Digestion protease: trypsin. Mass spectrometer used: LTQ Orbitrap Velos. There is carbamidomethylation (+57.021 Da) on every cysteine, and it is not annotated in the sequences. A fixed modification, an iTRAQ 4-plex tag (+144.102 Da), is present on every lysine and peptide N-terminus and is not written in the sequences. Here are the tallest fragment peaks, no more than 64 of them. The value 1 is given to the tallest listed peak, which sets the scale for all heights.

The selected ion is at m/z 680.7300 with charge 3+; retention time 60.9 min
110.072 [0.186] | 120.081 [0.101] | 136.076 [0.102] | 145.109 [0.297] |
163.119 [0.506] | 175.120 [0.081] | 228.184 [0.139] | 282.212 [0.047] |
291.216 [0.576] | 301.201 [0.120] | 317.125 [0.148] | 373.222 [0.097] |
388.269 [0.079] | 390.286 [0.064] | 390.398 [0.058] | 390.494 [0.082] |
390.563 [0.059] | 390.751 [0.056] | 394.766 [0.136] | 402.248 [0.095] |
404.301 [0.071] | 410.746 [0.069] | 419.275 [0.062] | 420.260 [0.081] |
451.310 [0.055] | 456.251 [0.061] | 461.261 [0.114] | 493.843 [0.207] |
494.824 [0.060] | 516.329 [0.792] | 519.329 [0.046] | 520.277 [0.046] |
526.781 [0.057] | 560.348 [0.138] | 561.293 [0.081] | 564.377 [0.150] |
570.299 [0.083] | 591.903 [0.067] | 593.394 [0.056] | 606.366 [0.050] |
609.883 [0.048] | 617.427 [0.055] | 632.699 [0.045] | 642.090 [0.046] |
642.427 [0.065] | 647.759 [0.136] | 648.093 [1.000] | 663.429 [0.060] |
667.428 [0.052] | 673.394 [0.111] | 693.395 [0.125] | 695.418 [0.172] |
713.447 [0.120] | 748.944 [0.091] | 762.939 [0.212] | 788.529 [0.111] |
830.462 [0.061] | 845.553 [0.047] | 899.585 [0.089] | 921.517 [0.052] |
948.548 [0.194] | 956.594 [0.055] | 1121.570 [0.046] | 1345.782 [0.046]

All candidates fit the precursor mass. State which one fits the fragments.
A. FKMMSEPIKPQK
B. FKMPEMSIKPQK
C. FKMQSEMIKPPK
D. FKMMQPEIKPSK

B, sequence FKMPEMSIKPQK.

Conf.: 99%
Labelled peaks:
- y3, 516.329
- y1, 291.216
- cleaved tag, 145.109
- b9(2+), 762.939
- b3, 695.418
- b2, 564.377
- y7(2+), 560.348
- y4(2+), 394.766
- b5(2+), 461.261
- y4, 788.529
- y9(2+), 673.394
- imm. F, 120.081
- y2-NH3, 402.248
- b7(2+), 570.299
- b7-H2O(2+), 561.293
- y2, 419.275
- internal-PEMSIK, 830.462
- y6(2+), 494.824
- b6(2+), 526.781
- y5(2+), 451.310
- a3, 667.428
- b5, 921.517
- y9, 1345.782
- b7-H2O, 1121.570